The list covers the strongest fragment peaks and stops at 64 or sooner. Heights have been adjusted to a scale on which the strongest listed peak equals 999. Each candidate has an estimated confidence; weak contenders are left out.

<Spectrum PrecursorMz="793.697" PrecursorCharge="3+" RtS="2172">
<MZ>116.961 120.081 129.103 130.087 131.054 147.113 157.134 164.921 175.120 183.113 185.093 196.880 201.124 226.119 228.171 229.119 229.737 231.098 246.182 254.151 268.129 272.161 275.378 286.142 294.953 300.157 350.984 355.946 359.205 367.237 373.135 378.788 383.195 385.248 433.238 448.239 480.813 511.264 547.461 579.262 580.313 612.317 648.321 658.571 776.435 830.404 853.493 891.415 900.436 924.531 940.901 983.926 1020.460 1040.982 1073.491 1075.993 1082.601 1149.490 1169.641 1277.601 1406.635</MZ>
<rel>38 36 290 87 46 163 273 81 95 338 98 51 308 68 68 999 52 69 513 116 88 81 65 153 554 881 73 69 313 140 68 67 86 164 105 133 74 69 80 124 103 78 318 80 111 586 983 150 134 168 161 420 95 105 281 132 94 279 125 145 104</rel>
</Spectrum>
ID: LDAISTNEEEKEENEAESDVK
Confidence in the match: 99%
Alternative assignments: -
Mods: none
Share of listed intensity explained: 44%
Protein match: DNA primase small subunit (PRIM1, P49642)
Residues: 357-377
Neutral mass: 2378.069 Da
Peaks accounted for: y1-H2O at 129.103; y1-NH3 at 130.087; y1 at 147.113; a2 at 201.124; y2-H2O at 228.171; b2 at 229.119; y2 at 246.182; a3 at 272.161; b3 at 300.157; int. NEE at 373.135; y4 at 448.239; y6 at 648.321; y8 at 891.415; y17++ at 983.926; y9 at 1020.460; y19++ at 1075.993; y10 at 1149.490; y11 at 1277.601; y12 at 1406.635

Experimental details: organism=Homo sapiens. The fragments were produced by HCD.